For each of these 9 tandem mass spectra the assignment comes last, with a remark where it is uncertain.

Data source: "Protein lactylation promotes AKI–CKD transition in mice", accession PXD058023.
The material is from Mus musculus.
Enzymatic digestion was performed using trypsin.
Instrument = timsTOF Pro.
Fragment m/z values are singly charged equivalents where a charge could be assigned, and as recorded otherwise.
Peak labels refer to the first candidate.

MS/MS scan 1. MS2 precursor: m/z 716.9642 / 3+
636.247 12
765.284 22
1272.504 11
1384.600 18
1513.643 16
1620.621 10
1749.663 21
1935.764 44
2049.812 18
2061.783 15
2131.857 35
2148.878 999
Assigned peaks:
2148.878 precursor
1935.764 y15
765.284 y6
1749.663 y14
2049.812 y16
1384.600 b11
1513.643 b12
636.247 y5
1620.621 y13
Top hit: VNK(cm)EC(cam)C(cam)HGDLLEC(cam)ADDR (possible, 40%)

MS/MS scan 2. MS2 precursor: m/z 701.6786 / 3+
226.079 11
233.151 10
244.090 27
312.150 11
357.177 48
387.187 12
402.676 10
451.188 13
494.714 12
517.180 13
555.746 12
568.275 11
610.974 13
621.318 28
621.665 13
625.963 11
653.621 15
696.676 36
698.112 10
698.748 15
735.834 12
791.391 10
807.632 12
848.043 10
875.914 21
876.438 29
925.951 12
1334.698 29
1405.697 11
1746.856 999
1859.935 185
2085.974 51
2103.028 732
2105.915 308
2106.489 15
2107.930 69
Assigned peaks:
1746.856 y14
2103.028 precursor
1859.935 y15
357.177 b3
1334.698 y10
244.090 b2
387.187 int KEE
226.079 b2-H2O
Top hit: DQLPADEC(cam)NK(hib)LKEEISK (unlikely, 15%) / DQLPADEC(cam)NKLK(hib)EEISK (unlikely, 15%)
The site of the modification is ambiguous.

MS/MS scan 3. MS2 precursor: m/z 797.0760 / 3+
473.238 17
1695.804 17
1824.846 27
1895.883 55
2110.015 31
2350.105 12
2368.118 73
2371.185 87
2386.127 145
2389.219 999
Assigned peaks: -
Top hit: no reliable match

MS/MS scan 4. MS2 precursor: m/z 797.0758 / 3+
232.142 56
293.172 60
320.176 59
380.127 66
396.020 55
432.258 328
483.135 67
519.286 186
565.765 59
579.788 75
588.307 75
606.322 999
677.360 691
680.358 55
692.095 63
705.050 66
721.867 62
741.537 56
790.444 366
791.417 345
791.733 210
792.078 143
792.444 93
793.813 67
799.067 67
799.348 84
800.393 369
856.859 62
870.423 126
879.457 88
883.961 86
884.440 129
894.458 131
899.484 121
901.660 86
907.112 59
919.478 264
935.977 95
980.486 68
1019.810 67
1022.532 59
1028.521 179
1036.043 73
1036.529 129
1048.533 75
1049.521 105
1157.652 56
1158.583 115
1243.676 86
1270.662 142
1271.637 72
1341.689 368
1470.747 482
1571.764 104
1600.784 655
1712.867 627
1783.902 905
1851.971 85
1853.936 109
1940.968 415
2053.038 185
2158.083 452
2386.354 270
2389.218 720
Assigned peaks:
606.322 y6
1783.902 b15
2389.218 precursor
677.360 y7
1712.867 b14
1470.747 b12
2158.083 b19
800.393 b13 2+
1341.689 b11
790.444 y8
432.258 y4
919.478 y9
519.286 y5
2053.038 b18-H2O
1028.521 b8
1270.662 b10
899.484 b7
935.977 b16 2+
588.307 y6-H2O
1048.533 y10
1036.043 b18 2+
232.142 y2
Top hit: KQADLEK(hib)EELAEELASSLSGR (probable, 85%)
Stretches of unproven order: K1-K7, E9-L10, G20-R21

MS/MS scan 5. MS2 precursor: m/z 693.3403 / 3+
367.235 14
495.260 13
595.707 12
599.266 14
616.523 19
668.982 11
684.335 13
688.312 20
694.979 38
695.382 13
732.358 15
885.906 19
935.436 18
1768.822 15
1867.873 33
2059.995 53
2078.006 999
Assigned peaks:
2078.006 precursor
1867.873 y15
1768.822 y14
367.235 b4
599.266 y4
Top hit: LPVGPSHK(lac)LSNNYYC(cam)TR (unlikely, 35%)

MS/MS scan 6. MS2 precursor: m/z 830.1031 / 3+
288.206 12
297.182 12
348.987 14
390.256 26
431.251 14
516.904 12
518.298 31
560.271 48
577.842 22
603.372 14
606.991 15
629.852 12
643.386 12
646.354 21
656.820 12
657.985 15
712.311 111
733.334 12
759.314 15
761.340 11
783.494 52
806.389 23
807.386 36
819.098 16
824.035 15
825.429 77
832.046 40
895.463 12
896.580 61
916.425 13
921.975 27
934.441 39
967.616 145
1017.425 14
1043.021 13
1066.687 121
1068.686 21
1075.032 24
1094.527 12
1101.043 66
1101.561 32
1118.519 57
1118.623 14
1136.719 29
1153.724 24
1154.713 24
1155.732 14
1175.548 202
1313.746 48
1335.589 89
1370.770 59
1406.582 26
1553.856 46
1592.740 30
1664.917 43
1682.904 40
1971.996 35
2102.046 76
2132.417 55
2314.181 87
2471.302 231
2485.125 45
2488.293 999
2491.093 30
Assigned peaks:
2488.293 precursor
1175.548 y10
967.616 b8
1066.687 b9
1335.589 y11
2314.181 b20
1101.043 b19 2+
896.580 b7
1370.770 b12
1118.519 y9
783.494 b6
1313.746 b11
1664.917 b15-H2O
1682.904 b15
934.441 y7
518.298 y4
1592.740 y14
921.975 b16 2+
1153.724 b10
806.389 y6
646.354 y5
916.425 y7-H2O
297.182 b2-NH3
288.206 y2
761.340 y13 2+
Top hit: K(lac)LVKEIIAVSC(cam)GPSQC(cam)QETIR (possible, 50%) / KLVK(lac)EIIAVSC(cam)GPSQC(cam)QETIR (possible, 40%)
The site of the modification is ambiguous.

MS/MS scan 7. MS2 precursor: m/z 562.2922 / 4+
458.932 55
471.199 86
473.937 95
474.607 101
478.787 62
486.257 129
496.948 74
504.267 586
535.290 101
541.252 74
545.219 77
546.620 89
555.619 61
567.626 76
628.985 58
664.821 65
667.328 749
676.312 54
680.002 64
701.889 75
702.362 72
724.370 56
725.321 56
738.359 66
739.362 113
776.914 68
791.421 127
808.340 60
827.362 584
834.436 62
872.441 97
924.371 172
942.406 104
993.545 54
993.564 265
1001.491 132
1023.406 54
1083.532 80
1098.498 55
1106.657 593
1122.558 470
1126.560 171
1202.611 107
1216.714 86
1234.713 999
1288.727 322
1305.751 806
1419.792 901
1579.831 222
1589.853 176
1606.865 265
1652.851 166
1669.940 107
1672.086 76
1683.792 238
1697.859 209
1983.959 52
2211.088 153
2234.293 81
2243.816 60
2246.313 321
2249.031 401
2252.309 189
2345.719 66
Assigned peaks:
1234.713 b10
1419.792 b12
1305.751 b11
667.328 y5
1106.657 b9
504.267 y4
827.362 y6
1288.727 b11-NH3
993.564 b8
1579.831 b13
924.371 y7-NH3
486.257 y4-H2O
473.937 b12 3+
471.199 y7 2+
1216.714 b10-H2O
701.889 b12-NH3 2+
1983.959 b16-NH3
Top hit: KLTGIK(hib)HELQANC(cam)YEEVK (unlikely, 35%)

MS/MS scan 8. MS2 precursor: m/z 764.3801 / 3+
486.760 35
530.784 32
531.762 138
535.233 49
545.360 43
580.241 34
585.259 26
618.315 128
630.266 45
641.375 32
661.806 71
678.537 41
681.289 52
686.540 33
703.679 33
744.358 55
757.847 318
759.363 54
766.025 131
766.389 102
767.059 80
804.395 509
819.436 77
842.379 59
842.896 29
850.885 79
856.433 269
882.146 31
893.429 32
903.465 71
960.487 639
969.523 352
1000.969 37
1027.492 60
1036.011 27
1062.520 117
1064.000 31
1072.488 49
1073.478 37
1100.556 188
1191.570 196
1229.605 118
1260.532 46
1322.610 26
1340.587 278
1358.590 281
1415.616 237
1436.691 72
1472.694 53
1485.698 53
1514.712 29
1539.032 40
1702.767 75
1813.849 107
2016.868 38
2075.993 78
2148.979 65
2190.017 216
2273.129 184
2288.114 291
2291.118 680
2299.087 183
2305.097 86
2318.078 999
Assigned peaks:
2291.118 precursor
969.523 b8
856.433 b7
1191.570 y9
1100.556 b9
531.762 y8 2+
1229.605 b10
1062.520 y8
766.389 y12-NH3 2+
819.436 y6
661.806 y10 2+
1472.694 b12
545.360 y4
1322.610 y10
Top hit: KLEEDQIIMEDQNC(cam)KLAK(hib) (unlikely, 35%) / KLEEDQIIMEDQNC(cam)K(hib)LAK (unlikely, 5%)
The site of the modification is ambiguous.

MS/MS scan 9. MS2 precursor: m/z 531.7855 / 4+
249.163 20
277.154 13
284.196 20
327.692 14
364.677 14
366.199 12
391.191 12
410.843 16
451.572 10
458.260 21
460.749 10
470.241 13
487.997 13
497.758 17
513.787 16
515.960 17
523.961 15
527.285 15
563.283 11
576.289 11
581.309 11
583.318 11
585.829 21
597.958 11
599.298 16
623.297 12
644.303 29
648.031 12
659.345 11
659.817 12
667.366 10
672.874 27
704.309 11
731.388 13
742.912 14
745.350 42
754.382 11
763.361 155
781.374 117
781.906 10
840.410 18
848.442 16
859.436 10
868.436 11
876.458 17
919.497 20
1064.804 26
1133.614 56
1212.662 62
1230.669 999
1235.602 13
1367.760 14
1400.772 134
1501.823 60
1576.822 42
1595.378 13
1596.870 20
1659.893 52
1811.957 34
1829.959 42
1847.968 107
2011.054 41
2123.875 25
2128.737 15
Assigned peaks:
1230.669 y10
763.361 b8-H2O
1400.772 y12
781.374 b8
1847.968 y17
1212.662 y10-H2O
1501.823 y13
1133.614 y9
1659.893 y15
1829.959 y17-H2O
2011.054 y18
458.260 int K(hib)AAT
249.163 a2
919.497 y8
876.458 b9-H2O
848.442 y7
527.285 precursor-H2O 4+
742.912 y13-NH3 2+
277.154 b2
623.297 b6
563.283 y4
659.345 y5-NH3
Top hit: IYTSGTTGLPK(hib)AATINHHR (probable, 90%)
Specificity: one end was not made by the enzyme
Stretches of unproven order: T3-S4, G5-T6, A13-I15, N16-R19